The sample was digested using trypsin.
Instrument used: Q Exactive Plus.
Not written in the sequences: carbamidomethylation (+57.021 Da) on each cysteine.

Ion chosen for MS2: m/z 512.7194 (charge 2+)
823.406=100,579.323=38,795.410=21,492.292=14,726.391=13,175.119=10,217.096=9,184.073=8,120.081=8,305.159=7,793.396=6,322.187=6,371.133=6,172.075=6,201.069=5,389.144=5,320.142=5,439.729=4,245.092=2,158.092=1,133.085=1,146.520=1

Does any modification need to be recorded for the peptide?
Yes. To report: phosphorylation on S2.

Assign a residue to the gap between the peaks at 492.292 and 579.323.
The separation is 87.031, consistent with serine (S) at residue mass 87.032.

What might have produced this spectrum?
MS[Phospho]FSGIFR
Estimated confidence: near certain, 99%

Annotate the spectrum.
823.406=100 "none",579.323=38 "y5",795.410=21 "y7-H3PO4",492.292=14 "y4",726.391=13 "y6",175.119=10 "y1",217.096=9 "none",184.073=8 "none",120.081=8 "imm(F)",305.159=7 "y2-NH3",793.396=6 "none",322.187=6 "y2",371.133=6 "none",172.075=6 "none",201.069=5 "b2-H3PO4",389.144=5 "none",320.142=5 "none",439.729=4 "none",245.092=2 "none",158.092=1 "y1-NH3",133.085=1 "none",146.520=1 "none"

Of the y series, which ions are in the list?
y1, y2, y4, y5 and y6.

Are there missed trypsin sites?
No missed sites.

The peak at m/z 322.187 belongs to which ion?
The ion at m/z 322.187 is y2, corresponding to the last 2 residues (FR), charge 1+.